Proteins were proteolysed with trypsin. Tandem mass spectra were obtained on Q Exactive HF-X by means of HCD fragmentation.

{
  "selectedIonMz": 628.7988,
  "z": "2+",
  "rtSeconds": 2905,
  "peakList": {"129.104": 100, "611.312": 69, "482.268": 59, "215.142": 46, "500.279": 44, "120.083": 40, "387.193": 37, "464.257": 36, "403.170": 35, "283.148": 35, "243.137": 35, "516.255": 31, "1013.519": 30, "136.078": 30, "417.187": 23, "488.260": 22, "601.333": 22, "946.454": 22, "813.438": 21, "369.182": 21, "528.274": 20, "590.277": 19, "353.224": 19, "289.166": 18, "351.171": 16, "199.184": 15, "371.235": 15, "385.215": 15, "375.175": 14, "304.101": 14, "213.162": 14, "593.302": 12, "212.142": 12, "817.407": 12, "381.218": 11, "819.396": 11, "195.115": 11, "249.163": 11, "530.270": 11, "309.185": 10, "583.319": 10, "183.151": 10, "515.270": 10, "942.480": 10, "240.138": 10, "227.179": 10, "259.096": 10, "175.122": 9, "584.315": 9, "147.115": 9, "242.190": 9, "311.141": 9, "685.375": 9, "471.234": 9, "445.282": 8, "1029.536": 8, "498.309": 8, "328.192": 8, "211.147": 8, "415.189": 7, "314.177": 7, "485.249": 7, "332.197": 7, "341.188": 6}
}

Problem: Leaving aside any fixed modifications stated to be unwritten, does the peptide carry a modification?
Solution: No.

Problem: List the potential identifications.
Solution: FYENIWDNR
ID confidence: 0.99

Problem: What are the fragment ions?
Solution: {"120.08": "Imm-F", "136.08": "Imm-Y", "175.12": "y1", "283.15": "a2", "289.17": "y2", "311.14": "b2", "590.28": "y4", "817.41": "y6", "946.45": "y7"}
Looks chimeric with: LEAEGAYFLSR, 2+, precursor 628.33. Ions: b2 243.14, b3 314.18, y5 685.38, y7 813.44, y8 942.48, y9 1013.52